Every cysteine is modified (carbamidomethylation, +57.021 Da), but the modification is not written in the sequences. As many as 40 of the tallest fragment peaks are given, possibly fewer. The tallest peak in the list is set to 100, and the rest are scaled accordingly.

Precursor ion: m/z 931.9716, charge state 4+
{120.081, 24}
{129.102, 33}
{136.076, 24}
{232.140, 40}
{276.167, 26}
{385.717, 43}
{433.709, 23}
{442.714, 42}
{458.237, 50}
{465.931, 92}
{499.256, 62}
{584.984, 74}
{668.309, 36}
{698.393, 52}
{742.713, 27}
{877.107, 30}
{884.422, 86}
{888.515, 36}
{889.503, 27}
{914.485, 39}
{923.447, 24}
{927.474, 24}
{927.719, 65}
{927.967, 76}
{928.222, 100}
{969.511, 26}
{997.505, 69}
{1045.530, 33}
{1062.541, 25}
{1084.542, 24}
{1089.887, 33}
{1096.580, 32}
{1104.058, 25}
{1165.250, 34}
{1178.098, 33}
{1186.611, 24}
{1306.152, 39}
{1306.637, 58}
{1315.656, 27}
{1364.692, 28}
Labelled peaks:
232.140 y2
385.717 y7++
698.393 y13++
465.931 y13+++
584.984 y16+++
1062.541 y19++
1186.611 y21++
877.107 y23+++
1364.692 y24++
458.237 b4
884.422 b9
442.714 b9++
997.505 b10
499.256 b10++
1096.580 b11
1089.887 b30+++
1165.250 b32+++
1104.058 y20-H2O++
1178.098 y21-NH3++
1306.152 y23-H2O++
1306.637 y23-NH3++
433.709 b9-H2O++
969.511 a10
927.474 p-H2O++++
927.719 p-NH3++++
120.081 imm(F)
927.967 p-NH3++++ M+1
928.222 p-NH3++++ M+2
Proposed sequence: ARTEPGGSQLVEQFTQQDLEDGRLGLEVGRPEGR (prob. 90%)
Formula: C156H254N50O56
Calculated monoisotopic mass: 3723.8565 Da
Explained intensity: 79%
Source protein: Chondroitin sulfate proteoglycan 4 (CSPG4, Q6UVK1)
Position in protein: 2100-2133
Protein's organism: Homo sapiens

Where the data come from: The sample was prepared from Homo sapiens. Conditions of this sample: clinical group: histologically normal; time: fetal; material: ovary; extract: basic reversed-phase peptide fractionation; method: basic reversed-phase fractionation, LTQ Orbitrap Elite; fraction: 08. The digestion used trypsin. MS/MS fragmentation: HCD.